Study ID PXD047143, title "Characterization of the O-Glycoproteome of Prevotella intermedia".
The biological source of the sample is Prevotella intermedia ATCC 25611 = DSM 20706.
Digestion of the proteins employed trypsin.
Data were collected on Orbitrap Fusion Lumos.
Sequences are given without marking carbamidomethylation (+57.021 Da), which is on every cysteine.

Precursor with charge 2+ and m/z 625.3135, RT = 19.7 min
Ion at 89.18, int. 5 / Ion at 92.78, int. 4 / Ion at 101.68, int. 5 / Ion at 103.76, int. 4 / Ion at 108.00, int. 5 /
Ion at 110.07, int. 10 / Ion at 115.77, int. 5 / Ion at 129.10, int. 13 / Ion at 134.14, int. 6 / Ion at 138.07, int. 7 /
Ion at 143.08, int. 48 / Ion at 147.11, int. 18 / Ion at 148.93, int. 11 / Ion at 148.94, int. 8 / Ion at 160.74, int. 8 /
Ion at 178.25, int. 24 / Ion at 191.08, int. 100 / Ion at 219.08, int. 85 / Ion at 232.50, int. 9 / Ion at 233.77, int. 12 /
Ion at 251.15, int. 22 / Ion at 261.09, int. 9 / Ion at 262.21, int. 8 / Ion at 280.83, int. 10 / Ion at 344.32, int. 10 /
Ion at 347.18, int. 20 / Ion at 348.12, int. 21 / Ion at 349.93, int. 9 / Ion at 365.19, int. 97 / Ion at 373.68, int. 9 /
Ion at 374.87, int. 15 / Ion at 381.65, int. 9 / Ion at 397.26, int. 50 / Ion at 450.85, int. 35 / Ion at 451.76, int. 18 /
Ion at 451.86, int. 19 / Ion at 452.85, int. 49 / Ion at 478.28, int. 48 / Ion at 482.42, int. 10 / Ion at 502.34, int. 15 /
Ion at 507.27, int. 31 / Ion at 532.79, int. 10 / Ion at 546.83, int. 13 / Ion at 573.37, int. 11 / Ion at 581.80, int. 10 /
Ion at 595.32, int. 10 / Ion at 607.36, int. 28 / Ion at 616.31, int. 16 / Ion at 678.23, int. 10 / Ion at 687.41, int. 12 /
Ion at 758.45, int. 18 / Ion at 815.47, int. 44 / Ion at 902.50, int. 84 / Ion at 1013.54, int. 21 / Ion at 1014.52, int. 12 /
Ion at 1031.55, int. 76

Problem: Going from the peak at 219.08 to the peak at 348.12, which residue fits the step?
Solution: They sit 129.04 apart, and that matches glutamate (E) (residue mass 129.04).

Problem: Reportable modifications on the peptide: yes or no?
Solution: No, nothing to report.

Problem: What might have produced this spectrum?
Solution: SMESGANANLKK
Match confidence: confident

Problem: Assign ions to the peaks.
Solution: {"y1-H2O": 129.10, "y1": 147.11, "a2": 191.08, "b2": 219.08, "internal ME": 261.09, "b3": 348.12, "y9^2": 451.76, "y4": 502.34, "y10-H2O^2": 507.27, "y5": 573.37, "y11^2": 581.80, "precursor-H2O^2": 616.31, "y6": 687.41, "y7": 758.45, "y8": 815.47, "y9": 902.50, "y10-H2O": 1013.54, "y10-NH3": 1014.52, "y10": 1031.55}

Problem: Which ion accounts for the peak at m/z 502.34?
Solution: It is y4 at m/z 502.34: the last 4 residues (NLKK), charge 1+.

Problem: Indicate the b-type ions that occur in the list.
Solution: b2 and b3.